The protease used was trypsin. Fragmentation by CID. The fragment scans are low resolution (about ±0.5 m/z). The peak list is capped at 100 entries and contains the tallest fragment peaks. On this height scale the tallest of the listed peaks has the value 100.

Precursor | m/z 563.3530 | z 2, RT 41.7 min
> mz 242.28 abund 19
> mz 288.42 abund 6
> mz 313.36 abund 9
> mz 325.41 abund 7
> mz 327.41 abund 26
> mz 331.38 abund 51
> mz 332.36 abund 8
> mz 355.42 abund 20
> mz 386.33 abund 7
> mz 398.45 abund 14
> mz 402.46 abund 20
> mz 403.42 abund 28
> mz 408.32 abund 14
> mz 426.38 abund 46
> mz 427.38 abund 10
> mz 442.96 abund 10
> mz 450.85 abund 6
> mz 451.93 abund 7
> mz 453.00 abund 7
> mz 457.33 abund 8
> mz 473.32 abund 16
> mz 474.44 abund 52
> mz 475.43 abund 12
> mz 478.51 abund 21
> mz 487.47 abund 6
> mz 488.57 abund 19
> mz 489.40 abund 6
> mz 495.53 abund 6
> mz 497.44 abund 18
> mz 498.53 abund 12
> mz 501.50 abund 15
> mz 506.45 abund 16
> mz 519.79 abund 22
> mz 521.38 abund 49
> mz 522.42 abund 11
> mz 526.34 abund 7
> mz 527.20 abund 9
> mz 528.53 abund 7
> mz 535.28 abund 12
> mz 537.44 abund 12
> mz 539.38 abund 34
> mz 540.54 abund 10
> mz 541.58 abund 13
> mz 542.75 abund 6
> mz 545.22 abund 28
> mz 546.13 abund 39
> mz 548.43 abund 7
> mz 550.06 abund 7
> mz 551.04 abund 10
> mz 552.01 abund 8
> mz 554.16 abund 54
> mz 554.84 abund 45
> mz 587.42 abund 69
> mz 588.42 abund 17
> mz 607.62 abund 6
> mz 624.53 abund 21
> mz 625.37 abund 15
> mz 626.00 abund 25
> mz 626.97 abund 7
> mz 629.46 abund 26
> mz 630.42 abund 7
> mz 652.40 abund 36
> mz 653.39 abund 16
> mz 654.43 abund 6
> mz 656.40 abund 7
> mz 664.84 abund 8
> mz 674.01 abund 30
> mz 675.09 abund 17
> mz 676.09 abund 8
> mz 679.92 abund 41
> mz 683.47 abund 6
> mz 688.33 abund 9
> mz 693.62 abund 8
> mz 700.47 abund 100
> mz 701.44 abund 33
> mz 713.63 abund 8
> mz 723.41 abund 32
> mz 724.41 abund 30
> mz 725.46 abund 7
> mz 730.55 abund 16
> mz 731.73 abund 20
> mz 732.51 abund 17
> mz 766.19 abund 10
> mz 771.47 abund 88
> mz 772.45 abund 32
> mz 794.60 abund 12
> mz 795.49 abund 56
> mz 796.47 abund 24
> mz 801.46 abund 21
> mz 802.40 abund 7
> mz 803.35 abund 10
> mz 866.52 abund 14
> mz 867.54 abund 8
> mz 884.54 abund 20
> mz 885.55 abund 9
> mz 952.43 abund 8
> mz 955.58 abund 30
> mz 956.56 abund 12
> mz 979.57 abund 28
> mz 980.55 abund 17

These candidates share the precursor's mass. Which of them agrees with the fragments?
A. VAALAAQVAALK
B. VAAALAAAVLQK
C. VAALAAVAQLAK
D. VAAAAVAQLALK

Which one? A, VAALAAQVAALK.

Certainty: 99%
Peak identities:
ion	m/z
b(3) or y(2)-H2O	242.28
y(3)	331.38
y(8) 2+	386.33
b(5)-H2O	408.32
b(5)	426.38
b(5) iso1	427.38
y(9) 2+	442.96
y(10) 2+	478.51
y(5)	501.50
precursor-H2O 2+	554.16
y(6)	629.46
y(6) iso1	630.42
y(7)-NH3	683.47
y(7)	700.47
y(7) iso1	701.44
y(8)	771.47
y(8) iso1	772.45
b(9)	795.49
b(9) iso1	796.47
b(10)	866.52
y(9)	884.54
y(9) iso1	885.55
y(10)	955.58
y(10) iso1	956.56
b(11)	979.57
b(11) iso1	980.55